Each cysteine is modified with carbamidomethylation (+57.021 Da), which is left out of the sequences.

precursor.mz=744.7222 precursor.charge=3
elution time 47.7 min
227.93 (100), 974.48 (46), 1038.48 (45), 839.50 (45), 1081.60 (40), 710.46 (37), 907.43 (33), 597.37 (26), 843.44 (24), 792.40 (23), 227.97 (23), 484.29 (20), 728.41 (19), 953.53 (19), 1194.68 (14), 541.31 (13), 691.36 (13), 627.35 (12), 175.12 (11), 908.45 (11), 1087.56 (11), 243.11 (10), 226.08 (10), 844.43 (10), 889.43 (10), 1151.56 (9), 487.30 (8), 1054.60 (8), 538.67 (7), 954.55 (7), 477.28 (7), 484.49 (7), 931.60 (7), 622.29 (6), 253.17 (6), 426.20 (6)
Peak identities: 175.12 = y1+ +R, 487.30 = y4+ +QLA, 691.36 = y6+ +GM[Oxidation], 792.40 = y7+ +T, 907.43 = y8+ +D, 1038.48 = y9+ +M, 1151.56 = y10+ +L, 484.29 = b4+, 597.37 = b5+ +I, 710.46 = b6+ +L, 839.50 = b7+ +E, 953.53 = b8+ +N, 477.28 = b8++, 1081.60 = b9+ +Q, 541.31 = b9++, 1194.68 = b10+ +L, 627.35 = y6-CH4SO+, 728.41 = y7-CH4SO+, 889.43 = y8-H2O+, 974.48 = y9-CH4SO+, 1087.56 = y10-CH4SO+, 253.17 = b2-NH3+, 243.11 = internal NQ
Possible peptides:
1) IRVDILENQLMDTGM[Oxidation]QLAR [near certain]
Modified residues: oxidation on M15; Calculated mass: 2231.1402 Da; Intensity explained: 68%; Bond coverage: 12 of 18; Neutral mass: 2231.145 Da

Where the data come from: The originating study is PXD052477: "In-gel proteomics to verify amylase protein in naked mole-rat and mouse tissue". Organisms in this study: Mus musculus and Heterocephalus glaber. Recorded for this sample: extract: in-gel tryptic digest. Peptides were generated by digestion with trypsin. MS2 spectra: HCD, acquired on Orbitrap Exploris 480.